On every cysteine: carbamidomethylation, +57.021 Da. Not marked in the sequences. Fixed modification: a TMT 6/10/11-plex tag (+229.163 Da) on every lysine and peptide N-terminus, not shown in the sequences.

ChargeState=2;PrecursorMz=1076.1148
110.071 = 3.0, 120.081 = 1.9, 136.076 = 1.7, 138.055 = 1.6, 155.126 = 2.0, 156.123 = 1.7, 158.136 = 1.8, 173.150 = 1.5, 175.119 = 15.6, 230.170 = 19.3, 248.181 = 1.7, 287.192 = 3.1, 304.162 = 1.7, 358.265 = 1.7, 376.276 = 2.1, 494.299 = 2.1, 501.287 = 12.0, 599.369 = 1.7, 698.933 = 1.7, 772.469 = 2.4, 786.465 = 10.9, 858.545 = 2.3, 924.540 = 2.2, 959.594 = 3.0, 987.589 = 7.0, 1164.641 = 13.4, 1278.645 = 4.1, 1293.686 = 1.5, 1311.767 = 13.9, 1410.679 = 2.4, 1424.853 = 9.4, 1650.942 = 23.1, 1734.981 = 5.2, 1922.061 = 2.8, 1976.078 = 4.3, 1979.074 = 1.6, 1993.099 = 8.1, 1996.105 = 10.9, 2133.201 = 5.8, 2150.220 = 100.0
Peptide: GVDKEPLNLFYIER
Certainty: confident, 99%
Alternatives: none
Molecular formula: C94[13C]8H161N21[15N]2O27
Calculated monoisotopic mass: 2150.2141 Da
Explained intensity: 48%
Bonds covered: 11 of 13
Explained peaks:
110.071 = 3.0 [?], 120.081 = 1.9 [imm. F], 136.076 = 1.7 [imm. Y], 138.055 = 1.6 [?], 155.126 = 2.0 [?], 156.123 = 1.7 [?], 158.136 = 1.8 [?], 173.150 = 1.5 [?], 175.119 = 15.6 [y1], 230.170 = 19.3 [tag ion], 248.181 = 1.7 [?], 287.192 = 3.1 [b1], 304.162 = 1.7 [y2], 358.265 = 1.7 [a2], 376.276 = 2.1 [?], 494.299 = 2.1 [?], 501.287 = 12.0 [b3], 599.369 = 1.7 [b7^2], 698.933 = 1.7 [?], 772.469 = 2.4 [?], 786.465 = 10.9 [b10^2], 858.545 = 2.3 [b4], 924.540 = 2.2 [b12^2], 959.594 = 3.0 [a5], 987.589 = 7.0 [b5], 1164.641 = 13.4 [y9], 1278.645 = 4.1 [?], 1293.686 = 1.5 [y10], 1311.767 = 13.9 [b8], 1410.679 = 2.4 [?], 1424.853 = 9.4 [b9], 1650.942 = 23.1 [y11], 1734.981 = 5.2 [b11], 1922.061 = 2.8 [?], 1976.078 = 4.3 [?], 1979.074 = 1.6 [?], 1993.099 = 8.1 [?], 1996.105 = 10.9 [?], 2133.201 = 5.8 [?], 2150.220 = 100.0 [?]

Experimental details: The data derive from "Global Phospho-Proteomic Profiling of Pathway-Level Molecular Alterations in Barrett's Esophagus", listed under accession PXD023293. The sample derives from Homo sapiens. Cleavage enzyme: trypsin. Source instrument: Q Exactive HF-X. Charge deconvolution was applied to those fragments whose charge was readable.